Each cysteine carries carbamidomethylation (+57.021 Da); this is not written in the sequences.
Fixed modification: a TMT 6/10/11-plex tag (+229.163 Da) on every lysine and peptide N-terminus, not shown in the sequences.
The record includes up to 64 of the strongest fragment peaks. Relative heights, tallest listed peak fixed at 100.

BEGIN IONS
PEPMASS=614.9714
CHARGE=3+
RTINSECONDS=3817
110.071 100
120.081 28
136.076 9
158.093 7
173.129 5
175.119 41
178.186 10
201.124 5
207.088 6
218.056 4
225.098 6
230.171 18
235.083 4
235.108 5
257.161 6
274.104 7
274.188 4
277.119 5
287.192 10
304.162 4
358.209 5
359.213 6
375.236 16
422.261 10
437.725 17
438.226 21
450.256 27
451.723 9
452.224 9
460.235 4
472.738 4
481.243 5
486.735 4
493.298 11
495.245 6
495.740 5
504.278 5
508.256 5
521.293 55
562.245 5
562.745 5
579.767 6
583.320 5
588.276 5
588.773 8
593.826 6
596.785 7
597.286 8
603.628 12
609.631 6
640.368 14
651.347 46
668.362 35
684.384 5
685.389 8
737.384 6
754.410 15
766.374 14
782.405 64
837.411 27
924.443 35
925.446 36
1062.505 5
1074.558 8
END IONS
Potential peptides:
1. GYAFNHSADFETVR (high, 99%)
Modifications: only the fixed ones
Calculated monoisotopic mass: 1841.8900 Da
Cleavages seen: 13 of 13
From protein: Actin-related protein 2 (ACTR2, P61160)
Species: Homo sapiens
Observed mass: 1841.892 Da
Stretches of unproven order: none
Assignments:
m/z 110.07: imm(H)
m/z 782.41: b5
m/z 521.29: b3
m/z 651.35: y5
m/z 175.12: y1
m/z 925.45: y8 isotope
m/z 668.36: b4
m/z 924.44: y8
m/z 120.08: imm(F)
m/z 837.41: y7
m/z 450.26: b2
m/z 230.17: intact tag
m/z 375.24: y3
m/z 754.41: a5
m/z 766.37: y6
m/z 640.37: a4
m/z 493.30: a3
m/z 287.19: b1
m/z 422.26: a2
m/z 452.22: b6-NH3^2+ isotope
m/z 451.72: b6-NH3^2+
m/z 136.08: imm(Y)
m/z 597.29: b9^2+ isotope
m/z 158.09: y1-NH3
m/z 596.79: b9^2+
m/z 274.10: int(SAD)
m/z 207.09: int(HS-H2O)
m/z 579.77: y10-NH3^2+
m/z 257.16: y2-NH3
m/z 225.10: int(HS)
m/z 201.12: int(TV)
m/z 173.13: int(TV-CO)
m/z 358.21: y3-NH3
m/z 235.11: int(YA)
m/z 277.12: int(FE)
m/z 588.28: y10^2+
m/z 504.28: y4
m/z 460.24: b6^2+
m/z 274.19: y2

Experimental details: This sample is of Homo sapiens origin. Proteolysis was carried out with trypsin. The instrument was Q Exactive, and the fragmentation method was HCD.